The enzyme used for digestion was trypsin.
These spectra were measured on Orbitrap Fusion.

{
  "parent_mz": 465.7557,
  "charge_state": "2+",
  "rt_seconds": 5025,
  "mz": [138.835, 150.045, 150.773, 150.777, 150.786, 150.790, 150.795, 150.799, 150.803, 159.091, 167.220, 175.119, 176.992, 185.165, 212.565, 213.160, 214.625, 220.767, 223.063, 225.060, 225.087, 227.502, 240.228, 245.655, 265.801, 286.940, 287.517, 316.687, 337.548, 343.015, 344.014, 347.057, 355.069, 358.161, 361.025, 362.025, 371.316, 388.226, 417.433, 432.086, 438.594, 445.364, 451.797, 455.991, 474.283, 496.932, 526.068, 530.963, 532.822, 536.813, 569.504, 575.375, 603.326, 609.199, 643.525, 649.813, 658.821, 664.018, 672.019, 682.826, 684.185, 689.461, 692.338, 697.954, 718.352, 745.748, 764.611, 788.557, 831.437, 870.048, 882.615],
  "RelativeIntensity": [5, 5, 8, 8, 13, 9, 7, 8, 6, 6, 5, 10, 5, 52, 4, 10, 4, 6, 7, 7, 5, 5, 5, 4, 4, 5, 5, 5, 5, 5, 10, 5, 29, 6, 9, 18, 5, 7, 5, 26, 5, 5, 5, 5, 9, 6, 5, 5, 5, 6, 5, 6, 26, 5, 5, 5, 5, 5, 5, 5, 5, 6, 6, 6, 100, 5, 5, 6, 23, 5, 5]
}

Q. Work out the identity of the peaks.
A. W immonium = 159.091, y1 = 175.119, a2 = 185.165, b2 = 213.160, int(LDE) = 358.161, y3 = 474.283, y4 = 603.326, y5 = 718.352, y6 = 831.437

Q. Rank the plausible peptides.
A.
1) VLDELWR - almost certain

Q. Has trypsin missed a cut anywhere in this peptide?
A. Missed sites: 0.

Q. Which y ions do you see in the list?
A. y1, y3, y4, y5 and y6.